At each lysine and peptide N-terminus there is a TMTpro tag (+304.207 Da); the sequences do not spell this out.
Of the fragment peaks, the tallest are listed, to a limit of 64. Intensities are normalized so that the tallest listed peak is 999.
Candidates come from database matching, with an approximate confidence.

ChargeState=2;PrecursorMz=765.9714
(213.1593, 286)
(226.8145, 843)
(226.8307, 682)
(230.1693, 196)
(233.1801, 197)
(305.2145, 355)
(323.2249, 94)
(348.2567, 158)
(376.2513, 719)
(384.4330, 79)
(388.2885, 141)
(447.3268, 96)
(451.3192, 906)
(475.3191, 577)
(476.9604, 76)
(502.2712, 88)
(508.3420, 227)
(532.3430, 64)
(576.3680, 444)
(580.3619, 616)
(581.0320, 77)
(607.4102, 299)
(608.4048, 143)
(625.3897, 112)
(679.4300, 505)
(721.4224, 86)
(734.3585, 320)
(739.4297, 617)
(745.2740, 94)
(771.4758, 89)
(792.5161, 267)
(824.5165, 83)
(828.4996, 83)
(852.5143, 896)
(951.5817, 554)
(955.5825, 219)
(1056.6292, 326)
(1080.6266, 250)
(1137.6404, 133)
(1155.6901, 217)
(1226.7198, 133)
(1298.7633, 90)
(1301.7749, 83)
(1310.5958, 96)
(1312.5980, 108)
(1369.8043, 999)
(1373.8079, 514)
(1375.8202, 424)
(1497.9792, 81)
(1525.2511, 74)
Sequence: AVTYLVEK
Est. probability: 99%
Lower-ranked matches: none in contention
Modified residues: only the fixed ones
Mass error: -2.1 ppm
Share of listed intensity explained: 55%
Bond coverage: 7 of 7
Organism: Bdellovibrio bacteriovorus
Fragment annotation: 451.3192 y1 | 852.5143 b5 | 376.2513 b1 | 739.4297 b4 | 580.3619 y2 | 475.3191 b2 | 951.5817 b6 | 679.4300 y3 | 576.3680 b3 | 305.2145 cleaved tag | 1056.6292 y6 | 213.1593 internal LV | 792.5161 y4 | 1080.6266 b7 | 955.5825 y5 | 1155.6901 y7 | 348.2567 a1 | 447.3268 a2 | 721.4224 b4-H2O | 824.5165 a5

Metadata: The sample originates from Bdellovibrio bacteriovorus HD100. Sample details: strain: HD100 and K-12 MG1655; material: cell pellet; genotype: wild type; medium: Ca/HEPES buffer. Protein cleavage by trypsin. The mass spectrometer was Orbitrap Fusion Lumos.